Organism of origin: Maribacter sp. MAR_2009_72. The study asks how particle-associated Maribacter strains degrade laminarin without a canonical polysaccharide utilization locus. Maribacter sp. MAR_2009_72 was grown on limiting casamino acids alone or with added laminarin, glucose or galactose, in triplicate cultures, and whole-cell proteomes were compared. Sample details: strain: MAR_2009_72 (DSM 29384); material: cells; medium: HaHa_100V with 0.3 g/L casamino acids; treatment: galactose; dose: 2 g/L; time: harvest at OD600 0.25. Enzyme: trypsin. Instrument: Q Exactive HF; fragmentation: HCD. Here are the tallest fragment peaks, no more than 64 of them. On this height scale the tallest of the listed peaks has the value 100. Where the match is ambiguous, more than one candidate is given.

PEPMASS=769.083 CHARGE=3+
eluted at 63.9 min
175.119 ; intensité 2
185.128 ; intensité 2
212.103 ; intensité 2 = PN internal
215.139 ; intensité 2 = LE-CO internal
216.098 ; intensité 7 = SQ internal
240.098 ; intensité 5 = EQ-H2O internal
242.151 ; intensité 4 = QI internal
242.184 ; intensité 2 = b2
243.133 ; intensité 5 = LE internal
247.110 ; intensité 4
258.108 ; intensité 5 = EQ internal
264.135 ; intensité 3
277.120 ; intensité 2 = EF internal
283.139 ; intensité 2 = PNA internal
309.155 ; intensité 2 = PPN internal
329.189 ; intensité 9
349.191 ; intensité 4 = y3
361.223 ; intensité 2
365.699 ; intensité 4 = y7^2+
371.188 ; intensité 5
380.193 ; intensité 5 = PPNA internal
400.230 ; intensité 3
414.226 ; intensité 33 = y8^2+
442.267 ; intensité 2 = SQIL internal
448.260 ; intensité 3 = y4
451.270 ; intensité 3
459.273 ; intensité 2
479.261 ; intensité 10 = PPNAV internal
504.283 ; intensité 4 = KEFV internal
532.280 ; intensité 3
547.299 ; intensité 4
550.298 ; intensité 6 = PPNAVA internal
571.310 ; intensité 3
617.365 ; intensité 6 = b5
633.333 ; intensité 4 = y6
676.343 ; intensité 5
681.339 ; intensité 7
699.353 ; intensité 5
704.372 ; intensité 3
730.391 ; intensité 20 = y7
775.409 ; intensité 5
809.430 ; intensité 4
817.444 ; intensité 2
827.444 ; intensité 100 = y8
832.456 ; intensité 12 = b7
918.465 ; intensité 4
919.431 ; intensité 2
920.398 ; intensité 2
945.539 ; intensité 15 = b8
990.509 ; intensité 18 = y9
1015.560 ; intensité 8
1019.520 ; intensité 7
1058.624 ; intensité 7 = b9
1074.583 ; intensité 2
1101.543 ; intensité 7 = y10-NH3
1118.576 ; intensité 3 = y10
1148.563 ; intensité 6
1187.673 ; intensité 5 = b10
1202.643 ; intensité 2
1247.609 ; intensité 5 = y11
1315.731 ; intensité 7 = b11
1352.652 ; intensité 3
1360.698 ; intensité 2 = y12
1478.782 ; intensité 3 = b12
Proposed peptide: IKEFVSQILEQYPPNAVAMK
Match confidence: 0.99
PTMs: none; Monoisotopic mass: 2304.2188 Da; Matched intensity: 74%; Backbone bonds with an ion: 12 of 19